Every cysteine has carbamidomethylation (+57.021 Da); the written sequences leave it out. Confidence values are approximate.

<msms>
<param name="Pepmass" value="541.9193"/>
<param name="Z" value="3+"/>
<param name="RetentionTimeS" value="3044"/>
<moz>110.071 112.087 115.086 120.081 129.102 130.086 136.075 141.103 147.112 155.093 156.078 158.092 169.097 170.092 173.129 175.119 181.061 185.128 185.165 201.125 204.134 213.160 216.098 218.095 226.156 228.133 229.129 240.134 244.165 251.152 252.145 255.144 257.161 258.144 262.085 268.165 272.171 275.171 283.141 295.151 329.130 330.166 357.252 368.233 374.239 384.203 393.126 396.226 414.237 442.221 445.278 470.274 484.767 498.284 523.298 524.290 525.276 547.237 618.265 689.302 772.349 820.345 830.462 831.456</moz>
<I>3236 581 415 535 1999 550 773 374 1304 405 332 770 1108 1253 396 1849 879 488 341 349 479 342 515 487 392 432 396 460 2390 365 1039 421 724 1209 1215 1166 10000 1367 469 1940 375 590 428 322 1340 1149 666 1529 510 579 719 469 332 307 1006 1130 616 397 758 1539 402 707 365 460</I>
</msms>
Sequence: ISCYSHASSADIGQK (confidence 0.90)
Chemical formula: C67H106N20O25S
Calculated mass: 1622.7359 Da
Explained intensity: 21%
Backbone bonds with an ion: 4 of 14
Source protein: DNA polymerase kappa (Polk, Q9QUG2)
Neutral mass: 1622.736 Da
Order taken from the database: I1-S2, C3-D11, I12-G13
Peak assignments:
- y1 +K, 147.112
- y2 +Q, 275.171
- y4 +IG, 445.278
- b2 +IS, 201.125
- y1-18, 129.102
- y1-17, 130.086
- y2-18, 257.161
- y2-17, 258.144
- a2, 173.129
- Imm-H, 110.071
- Imm-Y, 136.075
Likely interfering peptide: NM(+15.99)MAACDPR (2+, m/z 541.21): y1 175.119, b2 262.085, y2 272.171, b3 393.126, y5 618.265, y6 689.302, y7 820.345

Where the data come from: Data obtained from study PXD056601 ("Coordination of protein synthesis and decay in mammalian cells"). The sample was sourced from Mus musculus. Protein digestion was performed with trypsin. Run on Orbitrap Exploris 480, fragmented with HCD.